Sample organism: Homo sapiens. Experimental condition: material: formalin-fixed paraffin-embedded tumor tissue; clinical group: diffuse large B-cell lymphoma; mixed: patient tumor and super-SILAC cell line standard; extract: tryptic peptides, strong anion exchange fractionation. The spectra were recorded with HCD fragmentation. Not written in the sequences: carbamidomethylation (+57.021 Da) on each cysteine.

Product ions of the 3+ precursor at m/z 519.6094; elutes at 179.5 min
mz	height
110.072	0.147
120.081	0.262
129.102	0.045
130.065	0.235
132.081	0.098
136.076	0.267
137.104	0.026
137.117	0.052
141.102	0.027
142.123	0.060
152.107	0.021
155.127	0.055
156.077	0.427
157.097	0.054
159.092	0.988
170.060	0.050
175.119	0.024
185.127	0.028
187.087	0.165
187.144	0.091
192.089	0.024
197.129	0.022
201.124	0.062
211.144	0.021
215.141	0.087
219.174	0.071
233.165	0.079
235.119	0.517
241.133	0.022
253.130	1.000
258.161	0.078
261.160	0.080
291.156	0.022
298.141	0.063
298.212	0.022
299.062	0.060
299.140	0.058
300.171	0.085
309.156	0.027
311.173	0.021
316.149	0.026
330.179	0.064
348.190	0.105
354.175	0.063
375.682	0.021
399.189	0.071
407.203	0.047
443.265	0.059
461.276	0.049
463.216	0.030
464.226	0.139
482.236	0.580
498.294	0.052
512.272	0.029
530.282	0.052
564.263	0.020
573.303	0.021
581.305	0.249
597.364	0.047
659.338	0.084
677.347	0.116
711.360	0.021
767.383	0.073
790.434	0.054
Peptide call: LTDSLFLWVGATPH
Assignment confidence: 0.99
Not ruled out: nothing close
PTMs: none; Calculated mass: 1555.8035 Da; Precursor error: +1.9 ppm; Bonds covered: 9 of 13; Protein match: Proteasome assembly chaperone 4 (PSMG4, Q5JS54); Location: 33-46; Organism: Homo sapiens
Interpreted peaks:
110.072: imm. H
120.081: imm. F
129.102: internal VG-CO
156.077: y1
157.097: internal VG
159.092: imm. W
187.144: a2
197.129: b2-H2O
201.124: internal SL
215.141: b2
233.165: internal LF-CO
235.119: y2-H2O
253.130: y2
261.160: internal LF
291.156: y6++
298.141: internal DSL-H2O
300.171: internal LW
316.149: internal DSL
330.179: internal SLF-H2O
348.190: internal SLF
354.175: y3
399.189: b4-H2O
407.203: y4-H2O
461.276: internal SLFL
463.216: internal DSLF
464.226: y5-H2O
482.236: y5
512.272: b5-H2O
530.282: b5
581.305: y6
659.338: b6-H2O
677.347: b6
767.383: y7
790.434: b7